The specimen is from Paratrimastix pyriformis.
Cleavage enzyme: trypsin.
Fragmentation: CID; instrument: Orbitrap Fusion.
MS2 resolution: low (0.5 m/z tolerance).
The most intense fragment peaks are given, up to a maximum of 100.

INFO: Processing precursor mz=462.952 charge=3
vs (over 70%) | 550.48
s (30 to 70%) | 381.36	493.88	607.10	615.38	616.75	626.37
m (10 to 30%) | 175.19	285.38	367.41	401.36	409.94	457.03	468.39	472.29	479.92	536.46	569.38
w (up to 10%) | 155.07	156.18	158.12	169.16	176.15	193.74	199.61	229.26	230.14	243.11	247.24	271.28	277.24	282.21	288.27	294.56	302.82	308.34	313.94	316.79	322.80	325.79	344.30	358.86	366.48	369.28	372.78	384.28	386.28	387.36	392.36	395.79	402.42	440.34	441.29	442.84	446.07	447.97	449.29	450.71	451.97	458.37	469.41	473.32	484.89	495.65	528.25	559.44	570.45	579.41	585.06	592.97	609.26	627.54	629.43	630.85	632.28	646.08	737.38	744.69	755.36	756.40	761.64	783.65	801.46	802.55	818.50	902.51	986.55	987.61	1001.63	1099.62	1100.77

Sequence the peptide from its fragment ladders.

With a charge of 3+, the precursor at m/z 462.952 amounts to 1385.834 Da as a neutral molecule.

Stepping through the y ions from the C-terminus, beginning from water plus a proton (19.018):
y1 175.19: +156.17 = R
y2 288.27: +113.08 = L/I
y3 401.36: +113.09 = L/I
y4 472.29: +70.93 = A
y5 569.38: +97.09 = P
y6 626.37: +56.99 = G
y7 755.36: +128.99 = E
y8 902.51: +147.15 = F
MH+ exceeds the last y ion by 484.33, corresponding to maybe R + V, after taking off the terminal +229.16; order not shown

b ladder as read from the N-terminus, with a proton (1.007) as the base:
b? 986.55: +985.54 = a gap of unknown composition
b? 1099.62: +113.07 = L/I
Last b -> MH+ - H2O (whole peptide): 269.21 = maybe L/I + R; order not shown

Partial sequence: [484.33 Da]FEGPALLR. Each L may be isoleucine.

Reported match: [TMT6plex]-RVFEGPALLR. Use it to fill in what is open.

484.33: [TMT6plex]-RV, 484.332 by calculation
The peptide's calculated mass is 1385.835 Da.

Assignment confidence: 99%
Fragment matches:
175.19 y1
288.27 y2
401.36 y3
472.29 y4
569.38 y5
285.38 y5 2+
626.37 y6
313.94 y6 2+
755.36 y7
902.51 y8
193.74 b1 2+
316.79 b3 2+
381.36 b4 2+
409.94 b5 2+
986.55 b7
493.88 b7 2+
1099.62 b8
550.48 b8 2+
607.10 b9 2+
158.12 y1-NH3
271.28 y2-NH3
369.28 y7-H2O 2+
442.84 y8-H2O 2+
468.39 b2-NH3
615.38 b3-NH3
801.46 b5-NH3
449.29 b6-H2O 2+
457.03 p-H2O 3+
402.42 y3 isotope
469.41 b2-NH3 isotope
473.32 y4 isotope
570.45 y5 isotope
627.54 y6 isotope
756.40 y7 isotope
802.55 b5-NH3 isotope
987.61 b7 isotope
1100.77 b8 isotope